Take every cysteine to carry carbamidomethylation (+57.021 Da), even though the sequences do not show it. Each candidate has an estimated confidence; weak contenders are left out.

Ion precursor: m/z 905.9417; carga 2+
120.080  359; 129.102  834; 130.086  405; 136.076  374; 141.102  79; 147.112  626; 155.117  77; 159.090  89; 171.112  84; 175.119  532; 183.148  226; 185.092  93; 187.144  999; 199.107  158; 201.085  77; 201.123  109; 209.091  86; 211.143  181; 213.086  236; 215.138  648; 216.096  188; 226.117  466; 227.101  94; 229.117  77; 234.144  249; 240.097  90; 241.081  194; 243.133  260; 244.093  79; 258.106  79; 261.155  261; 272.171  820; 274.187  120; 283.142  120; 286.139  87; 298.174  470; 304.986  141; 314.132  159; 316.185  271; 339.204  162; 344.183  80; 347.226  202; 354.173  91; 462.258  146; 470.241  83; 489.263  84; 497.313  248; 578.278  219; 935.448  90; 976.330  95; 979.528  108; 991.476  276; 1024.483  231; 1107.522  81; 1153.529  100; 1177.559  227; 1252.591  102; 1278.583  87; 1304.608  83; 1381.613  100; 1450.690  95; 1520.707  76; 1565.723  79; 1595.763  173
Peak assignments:
  147.112 y1 +K
  234.144 y2 +S
  347.226 y3 +L
  462.258 y4 +D
  991.476 y9
  1177.559 y10 +W
  129.102 y1-H2O
  130.086 y1-NH3
  120.080 Imm-F
  159.090 Imm-W
Best hit: KAEASFWTAEEVDLSK [strong, 90%]
Matched intensity: 25% | Cleavages seen: 6 of 15 | Taxon: Mus musculus | Observed mass: 1809.869 Da

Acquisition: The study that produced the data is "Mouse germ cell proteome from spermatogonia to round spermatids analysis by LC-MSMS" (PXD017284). Organism of origin: Mus musculus. Recorded for this sample: material: male germ cells; fraction: fraction 1. Protein cleavage by trypsin. How were the spectra acquired? On Q Exactive HF, using HCD.